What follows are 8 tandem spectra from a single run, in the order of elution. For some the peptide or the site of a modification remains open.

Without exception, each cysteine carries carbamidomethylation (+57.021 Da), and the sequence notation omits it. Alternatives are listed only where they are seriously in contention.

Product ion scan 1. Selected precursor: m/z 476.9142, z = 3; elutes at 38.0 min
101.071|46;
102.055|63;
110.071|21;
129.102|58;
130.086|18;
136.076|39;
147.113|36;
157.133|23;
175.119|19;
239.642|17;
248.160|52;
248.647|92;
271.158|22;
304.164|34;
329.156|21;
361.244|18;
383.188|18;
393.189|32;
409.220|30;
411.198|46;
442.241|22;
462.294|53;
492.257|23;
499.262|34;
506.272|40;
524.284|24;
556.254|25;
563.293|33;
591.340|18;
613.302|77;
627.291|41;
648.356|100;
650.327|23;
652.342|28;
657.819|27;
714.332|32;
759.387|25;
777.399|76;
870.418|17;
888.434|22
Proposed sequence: ATHTIQEGETLTK [99%]
Modified residues: none; Formula: C60H101N17O23; Matched intensity: 54%; Order not shown by the fragments: A1-T4
Fragment annotation:
101.071|46 "immonium Q";
102.055|63 "immonium E";
110.071|21 "immonium H";
129.102|58 "y_1-H2O";
130.086|18 "y_1-NH3";
136.076|39 "n/a";
147.113|36 "y_1";
157.133|23 "n/a";
175.119|19 "n/a";
239.642|17 "n/a";
248.160|52 "y_2";
248.647|92 "n/a";
271.158|22 "n/a";
304.164|34 "n/a";
329.156|21 "n/a";
361.244|18 "y_3";
383.188|18 "n/a";
393.189|32 "b_4-H2O";
409.220|30 "n/a";
411.198|46 "b_4";
442.241|22 "n/a";
462.294|53 "y_4";
492.257|23 "n/a";
499.262|34 "n/a";
506.272|40 "b_5-H2O";
524.284|24 "b_5";
556.254|25 "n/a";
563.293|33 "n/a";
591.340|18 "y_5";
613.302|77 "n/a";
627.291|41 "n/a";
648.356|100 "y_6";
650.327|23 "n/a";
652.342|28 "b_6";
657.819|27 "n/a";
714.332|32 "n/a";
759.387|25 "y_7-H2O";
777.399|76 "y_7";
870.418|17 "n/a";
888.434|22 "y_8-NH3"
Another precursor seems to contribute: RGDIGNTSAM(ox)YAR (3+, m/z 476.56): y_1 at 175.119, b_3 at 329.156, y_3 at 409.220, b_4 at 442.241, b_5 at 499.262, y_4 at 556.254, b_6 at 613.302, y_5 at 627.291

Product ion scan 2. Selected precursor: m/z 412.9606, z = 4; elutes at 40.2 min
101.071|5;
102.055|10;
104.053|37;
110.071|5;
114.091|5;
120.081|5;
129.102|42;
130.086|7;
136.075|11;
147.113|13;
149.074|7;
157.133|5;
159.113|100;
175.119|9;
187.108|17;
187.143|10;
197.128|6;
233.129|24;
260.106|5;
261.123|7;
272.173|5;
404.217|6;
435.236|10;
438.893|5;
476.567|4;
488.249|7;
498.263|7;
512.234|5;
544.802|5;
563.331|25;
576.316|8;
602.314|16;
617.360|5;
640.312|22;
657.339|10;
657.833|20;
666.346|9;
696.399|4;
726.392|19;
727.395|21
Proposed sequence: SVMQDEKDVQDKVK [90%]
Modified residues: none; Formula: C68H117N19O26S; Matched intensity: 57%; Order not shown by the fragments: S1-V2, E6-V9, Q10-V13
Fragment annotation:
101.071|5 "immonium Q";
102.055|10 "immonium E";
104.053|37 "immonium M";
110.071|5 "n/a";
114.091|5 "n/a";
120.081|5 "n/a";
129.102|42 "y_1-H2O";
130.086|7 "y_1-NH3";
136.075|11 "n/a";
147.113|13 "y_1";
149.074|7 "n/a";
157.133|5 "n/a";
159.113|100 "a_2";
175.119|9 "n/a";
187.108|17 "b_2";
187.143|10 "n/a";
197.128|6 "n/a";
233.129|24 "n/a";
260.106|5 "internal MQ";
261.123|7 "n/a";
272.173|5 "n/a";
404.217|6 "n/a";
435.236|10 "n/a";
438.893|5 "n/a";
476.567|4 "n/a";
488.249|7 "y_12+++";
498.263|7 "n/a";
512.234|5 "n/a";
544.802|5 "y_9++";
563.331|25 "n/a";
576.316|8 "n/a";
602.314|16 "y_10++";
617.360|5 "y_5";
640.312|22 "n/a";
657.339|10 "y_11-H2O++";
657.833|20 "y_11-NH3++";
666.346|9 "y_11++";
696.399|4 "n/a";
726.392|19 "n/a";
727.395|21 "n/a"

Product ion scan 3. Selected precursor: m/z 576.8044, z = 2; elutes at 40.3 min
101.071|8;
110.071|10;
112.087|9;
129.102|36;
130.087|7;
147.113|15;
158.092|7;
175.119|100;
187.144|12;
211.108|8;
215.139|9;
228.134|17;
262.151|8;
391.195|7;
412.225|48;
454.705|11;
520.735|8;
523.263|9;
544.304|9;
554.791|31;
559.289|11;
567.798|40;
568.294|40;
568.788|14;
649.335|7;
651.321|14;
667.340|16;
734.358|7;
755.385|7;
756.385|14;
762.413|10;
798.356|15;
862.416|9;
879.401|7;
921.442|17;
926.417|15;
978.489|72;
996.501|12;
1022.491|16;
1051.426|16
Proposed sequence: LTDRYITDR [99%]
Modified residues: none; Formula: C49H81N15O17; Matched intensity: 56%; Order not shown by the fragments: L1-T2, T7-D8
Fragment annotation:
101.071|8 "n/a";
110.071|10 "n/a";
112.087|9 "immonium R-NH3";
129.102|36 "n/a";
130.087|7 "n/a";
147.113|15 "n/a";
158.092|7 "y_1-NH3";
175.119|100 "y_1";
187.144|12 "a_2";
211.108|8 "n/a";
215.139|9 "b_2";
228.134|17 "n/a";
262.151|8 "n/a";
391.195|7 "y_3";
412.225|48 "y_6++";
454.705|11 "n/a";
520.735|8 "n/a";
523.263|9 "n/a";
544.304|9 "n/a";
554.791|31 "n/a";
559.289|11 "n/a";
567.798|40 "precursor-H2O++";
568.294|40 "precursor-NH3++";
568.788|14 "n/a";
649.335|7 "b_5";
651.321|14 "n/a";
667.340|16 "y_5";
734.358|7 "n/a";
755.385|7 "n/a";
756.385|14 "n/a";
762.413|10 "b_6";
798.356|15 "n/a";
862.416|9 "n/a";
879.401|7 "n/a";
921.442|17 "y_7-NH3";
926.417|15 "n/a";
978.489|72 "b_8";
996.501|12 "n/a";
1022.491|16 "y_8-NH3";
1051.426|16 "n/a"
Another precursor seems to contribute: LNQM(ox)QNFSR (2+, m/z 577.27): b_2 at 228.134, y_2 at 262.151, y_4 at 523.263, y_5 at 651.321, y_6 at 798.356, y_7 at 926.417

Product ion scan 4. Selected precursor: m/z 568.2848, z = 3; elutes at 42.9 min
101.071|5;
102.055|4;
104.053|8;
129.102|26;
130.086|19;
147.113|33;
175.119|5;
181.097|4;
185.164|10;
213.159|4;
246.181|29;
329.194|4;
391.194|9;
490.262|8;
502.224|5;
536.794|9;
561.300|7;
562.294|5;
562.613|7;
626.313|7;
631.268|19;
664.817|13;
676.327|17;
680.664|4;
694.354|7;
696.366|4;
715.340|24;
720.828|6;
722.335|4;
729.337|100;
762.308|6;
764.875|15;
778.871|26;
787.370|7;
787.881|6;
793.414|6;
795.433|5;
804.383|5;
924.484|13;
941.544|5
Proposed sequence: RSEEEMPARIEEVK [65%]; or RSEEEMPARLEEVK [20%]
The sequence fits with Ile and with Leu.
Fragment annotation, taking the likeliest candidate:
101.071|5 "n/a";
102.055|4 "immonium E";
104.053|8 "immonium M";
129.102|26 "y_1-H2O";
130.086|19 "y_1-NH3";
147.113|33 "y_1";
175.119|5 "n/a";
181.097|4 "n/a";
185.164|10 "n/a";
213.159|4 "n/a";
246.181|29 "y_2";
329.194|4 "n/a";
391.194|9 "n/a";
490.262|8 "n/a";
502.224|5 "b_4";
536.794|9 "y_9++";
561.300|7 "n/a";
562.294|5 "n/a";
562.613|7 "precursor-NH3+++";
626.313|7 "n/a";
631.268|19 "b_5";
664.817|13 "b_11++";
676.327|17 "n/a";
680.664|4 "n/a";
694.354|7 "n/a";
696.366|4 "internal PARIEE";
715.340|24 "n/a";
720.828|6 "b_12-NH3++";
722.335|4 "n/a";
729.337|100 "b_12++";
762.308|6 "b_6";
764.875|15 "y_13-H2O++";
778.871|26 "b_13++";
787.370|7 "n/a";
787.881|6 "n/a";
793.414|6 "n/a";
795.433|5 "n/a";
804.383|5 "n/a";
924.484|13 "n/a";
941.544|5 "y_8"

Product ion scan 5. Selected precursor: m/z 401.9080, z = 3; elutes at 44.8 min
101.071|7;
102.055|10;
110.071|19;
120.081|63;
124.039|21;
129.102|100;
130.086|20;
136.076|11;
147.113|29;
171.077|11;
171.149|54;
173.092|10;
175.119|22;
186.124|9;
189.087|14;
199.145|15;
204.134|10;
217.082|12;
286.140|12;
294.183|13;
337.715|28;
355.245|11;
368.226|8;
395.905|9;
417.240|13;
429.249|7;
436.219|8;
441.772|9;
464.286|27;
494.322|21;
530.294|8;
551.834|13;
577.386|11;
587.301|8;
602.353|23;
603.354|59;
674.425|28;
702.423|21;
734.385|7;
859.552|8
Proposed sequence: TDKGKPLGLFK [99%]
Modified residues: none; Formula: C56H94N14O15; Matched intensity: 53%; Order not shown by the fragments: G4-K5, P6-L7
Fragment annotation:
101.071|7 "n/a";
102.055|10 "n/a";
110.071|19 "n/a";
120.081|63 "immonium F";
124.039|21 "n/a";
129.102|100 "y_1-H2O";
130.086|20 "y_1-NH3";
136.076|11 "n/a";
147.113|29 "y_1";
171.077|11 "n/a";
171.149|54 "n/a";
173.092|10 "b_3++";
175.119|22 "n/a";
186.124|9 "n/a";
189.087|14 "a_2";
199.145|15 "n/a";
204.134|10 "y_3++";
217.082|12 "b_2";
286.140|12 "n/a";
294.183|13 "y_2";
337.715|28 "y_6++";
355.245|11 "n/a";
368.226|8 "y_10+++";
395.905|9 "precursor-H2O+++";
417.240|13 "n/a";
429.249|7 "internal DKGK";
436.219|8 "n/a";
441.772|9 "n/a";
464.286|27 "y_4";
494.322|21 "y_9++";
530.294|8 "b_5";
551.834|13 "y_10++";
577.386|11 "n/a";
587.301|8 "n/a";
602.353|23 "n/a";
603.354|59 "n/a";
674.425|28 "y_6";
702.423|21 "n/a";
734.385|7 "n/a";
859.552|8 "n/a"

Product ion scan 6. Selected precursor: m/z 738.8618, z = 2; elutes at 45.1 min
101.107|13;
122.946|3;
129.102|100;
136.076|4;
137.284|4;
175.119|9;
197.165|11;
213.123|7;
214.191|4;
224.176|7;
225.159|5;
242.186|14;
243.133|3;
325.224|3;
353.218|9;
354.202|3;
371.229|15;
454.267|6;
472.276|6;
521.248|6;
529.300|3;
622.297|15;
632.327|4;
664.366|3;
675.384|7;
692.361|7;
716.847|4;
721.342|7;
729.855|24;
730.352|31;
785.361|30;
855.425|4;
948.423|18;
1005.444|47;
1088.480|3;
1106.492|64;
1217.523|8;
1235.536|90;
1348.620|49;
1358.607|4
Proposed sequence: KLETGYYTTNMR [99%]
Modified residues: none; Formula: C64H101N17O21S; Matched intensity: 76%; Order not shown by the fragments: T9-M11
Fragment annotation:
101.107|13 "a_1";
122.946|3 "n/a";
129.102|100 "n/a";
136.076|4 "immonium Y";
137.284|4 "n/a";
175.119|9 "y_1";
197.165|11 "n/a";
213.123|7 "n/a";
214.191|4 "a_2";
224.176|7 "b_2-H2O";
225.159|5 "b_2-NH3";
242.186|14 "b_2";
243.133|3 "internal LE";
325.224|3 "n/a";
353.218|9 "b_3-H2O";
354.202|3 "b_3-NH3";
371.229|15 "b_3";
454.267|6 "b_4-H2O";
472.276|6 "b_4";
521.248|6 "y_4";
529.300|3 "b_5";
622.297|15 "y_5";
632.327|4 "n/a";
664.366|3 "a_6";
675.384|7 "n/a";
692.361|7 "b_6";
716.847|4 "n/a";
721.342|7 "n/a";
729.855|24 "precursor-H2O++";
730.352|31 "precursor-NH3++";
785.361|30 "y_6";
855.425|4 "b_7";
948.423|18 "y_7";
1005.444|47 "y_8";
1088.480|3 "y_9-H2O";
1106.492|64 "y_9";
1217.523|8 "y_10-H2O";
1235.536|90 "y_10";
1348.620|49 "y_11";
1358.607|4 "n/a"

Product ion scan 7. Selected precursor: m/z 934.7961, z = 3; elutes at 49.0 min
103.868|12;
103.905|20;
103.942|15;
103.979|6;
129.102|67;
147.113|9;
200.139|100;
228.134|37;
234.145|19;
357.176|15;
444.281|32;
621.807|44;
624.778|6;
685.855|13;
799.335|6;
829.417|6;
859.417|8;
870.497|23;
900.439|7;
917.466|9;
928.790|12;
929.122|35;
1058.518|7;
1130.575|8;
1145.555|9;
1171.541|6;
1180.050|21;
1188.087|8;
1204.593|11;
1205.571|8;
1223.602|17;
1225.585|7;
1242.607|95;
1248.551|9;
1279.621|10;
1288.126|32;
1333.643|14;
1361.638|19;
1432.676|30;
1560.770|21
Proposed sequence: NIEADTSMRETIAKPSGNNSNQPLSK [99%]
Modified residues: none; Formula: C114H192N36O44S; Matched intensity: 85%; Order not shown by the fragments: N1-I2, T6-T11, G17-Q22, P23-L24
Fragment annotation:
103.868|12 "n/a";
103.905|20 "n/a";
103.942|15 "n/a";
103.979|6 "n/a";
129.102|67 "y_1-H2O";
147.113|9 "y_1";
200.139|100 "a_2";
228.134|37 "b_2";
234.145|19 "y_2";
357.176|15 "b_3";
444.281|32 "y_4";
621.807|44 "y_12++";
624.778|6 "b_11++";
685.855|13 "y_13++";
799.335|6 "n/a";
829.417|6 "b_15++";
859.417|8 "n/a";
870.497|23 "n/a";
900.439|7 "n/a";
917.466|9 "n/a";
928.790|12 "precursor-H2O+++";
929.122|35 "precursor-NH3+++";
1058.518|7 "y_10";
1130.575|8 "y_21++";
1145.555|9 "y_11";
1171.541|6 "b_22-NH3++";
1180.050|21 "b_22++";
1188.087|8 "y_22++";
1204.593|11 "n/a";
1205.571|8 "n/a";
1223.602|17 "y_23++";
1225.585|7 "y_12-NH3";
1242.607|95 "y_12";
1248.551|9 "b_11";
1279.621|10 "y_24-NH3++";
1288.126|32 "y_24++";
1333.643|14 "a_12";
1361.638|19 "b_12";
1432.676|30 "b_13";
1560.770|21 "b_14"

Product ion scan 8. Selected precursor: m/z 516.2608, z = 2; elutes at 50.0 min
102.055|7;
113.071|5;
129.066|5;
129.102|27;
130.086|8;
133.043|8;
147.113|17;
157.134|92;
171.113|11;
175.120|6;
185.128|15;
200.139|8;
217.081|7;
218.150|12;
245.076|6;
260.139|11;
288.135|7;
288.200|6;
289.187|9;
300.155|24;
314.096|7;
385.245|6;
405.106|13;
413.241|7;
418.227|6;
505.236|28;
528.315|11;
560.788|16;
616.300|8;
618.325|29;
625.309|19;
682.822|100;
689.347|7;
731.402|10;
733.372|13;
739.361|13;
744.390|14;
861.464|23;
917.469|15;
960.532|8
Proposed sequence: TWTDPVNAK [90%]
Modified residues: none; Formula: C46H70N12O15; Matched intensity: 18%; Order not shown by the fragments: T1-W2, T3-D4, P5-N7
Fragment annotation:
102.055|7 "n/a";
113.071|5 "n/a";
129.066|5 "n/a";
129.102|27 "y_1-H2O";
130.086|8 "y_1-NH3";
133.043|8 "n/a";
147.113|17 "y_1";
157.134|92 "n/a";
171.113|11 "n/a";
175.120|6 "n/a";
185.128|15 "n/a";
200.139|8 "y_2-H2O";
217.081|7 "n/a";
218.150|12 "y_2";
245.076|6 "n/a";
260.139|11 "a_2";
288.135|7 "b_2";
288.200|6 "n/a";
289.187|9 "n/a";
300.155|24 "n/a";
314.096|7 "n/a";
385.245|6 "n/a";
405.106|13 "n/a";
413.241|7 "n/a";
418.227|6 "n/a";
505.236|28 "n/a";
528.315|11 "y_5";
560.788|16 "n/a";
616.300|8 "n/a";
618.325|29 "n/a";
625.309|19 "n/a";
682.822|100 "n/a";
689.347|7 "n/a";
731.402|10 "n/a";
733.372|13 "n/a";
739.361|13 "n/a";
744.390|14 "y_7";
861.464|23 "n/a";
917.469|15 "n/a";
960.532|8 "n/a"
Another precursor seems to contribute: IGEIIGGSER (2+, m/z 515.78): b_2 at 171.113, y_1 at 175.120, b_3 at 300.155, b_4 at 413.241, y_5 at 505.236, y_6 at 618.325, y_7 at 731.402, y_9 at 917.469

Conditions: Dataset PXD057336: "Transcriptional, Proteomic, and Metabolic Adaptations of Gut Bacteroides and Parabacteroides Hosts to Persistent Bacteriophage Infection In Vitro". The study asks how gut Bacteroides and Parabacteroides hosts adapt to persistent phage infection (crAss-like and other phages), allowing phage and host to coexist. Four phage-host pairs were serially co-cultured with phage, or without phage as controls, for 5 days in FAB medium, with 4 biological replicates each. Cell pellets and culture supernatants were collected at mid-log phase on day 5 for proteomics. Proteolytic enzyme: trypsin. These are HCD spectra acquired on Orbitrap Exploris 480.